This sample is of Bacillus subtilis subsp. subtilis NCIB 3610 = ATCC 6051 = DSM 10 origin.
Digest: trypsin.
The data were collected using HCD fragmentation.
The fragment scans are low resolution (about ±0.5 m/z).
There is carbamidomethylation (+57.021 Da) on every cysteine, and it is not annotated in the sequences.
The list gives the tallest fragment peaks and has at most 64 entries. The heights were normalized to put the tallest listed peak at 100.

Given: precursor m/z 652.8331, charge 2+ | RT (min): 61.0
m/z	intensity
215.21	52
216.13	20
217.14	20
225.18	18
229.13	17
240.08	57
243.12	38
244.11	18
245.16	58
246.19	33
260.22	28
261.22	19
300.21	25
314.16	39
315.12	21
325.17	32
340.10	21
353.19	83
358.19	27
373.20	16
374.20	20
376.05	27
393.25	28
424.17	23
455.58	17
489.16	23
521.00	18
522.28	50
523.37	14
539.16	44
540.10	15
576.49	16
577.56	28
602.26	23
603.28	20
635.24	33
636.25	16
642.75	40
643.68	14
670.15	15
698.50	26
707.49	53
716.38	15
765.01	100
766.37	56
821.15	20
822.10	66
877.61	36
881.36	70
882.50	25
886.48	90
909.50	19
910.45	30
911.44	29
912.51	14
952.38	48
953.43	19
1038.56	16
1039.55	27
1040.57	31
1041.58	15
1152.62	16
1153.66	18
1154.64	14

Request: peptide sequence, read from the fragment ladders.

The 2+ precursor at m/z 652.8331 corresponds to a neutral mass of 1303.652 Da.

y ladder from the C-terminus, baseline water + proton = 19.018:
y2 246.19: +227.17 = tentatively A + R, or K/Q + V, or L/I + N, order unknown
y3 393.25: +147.06 = F
y4 522.28: +129.03 = E
y5 635.24: +112.96 = L/I
y6 766.37: +131.13 = M
y7 881.36: +114.99 = D
y8 952.38: +71.02 = A
From: last y ion; to: whole peptide (MH+); difference: 352.28 = an unresolved gap

b series, N-terminal end first, starting from the mass of a proton (1.007):
b 240.08: +239.07 = an unresolved gap
b 353.19: +113.11 = L/I
b 424.17: +70.98 = A
b 539.16: +114.99 = D
b 670.15: +130.99 = M

Putting the steps together: (239.07 Da)LADMLEF(227.17 Da). This is not a full sequence. L = Leu or Ile.

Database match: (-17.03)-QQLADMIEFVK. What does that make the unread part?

Gap 239.07 -> (-17.03)-QQ (239.091)
Gap 227.17 -> VK (227.163)
The whole peptide comes to 1303.648 Da, against 1303.652 measured.

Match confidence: near certain
Peak identities:
- y2-NH3, 229.13
- b2, 240.08
- y2, 246.19
- a3, 325.17
- b3, 353.19
- y3, 393.25
- b4, 424.17
- y4, 522.28
- y4 iso1, 523.37
- b5, 539.16
- b5 iso1, 540.10
- y5, 635.24
- y5 iso1, 636.25
- b6, 670.15
- y6, 766.37
- y7, 881.36
- y7 iso1, 882.50
- y8, 952.38
- y8 iso1, 953.43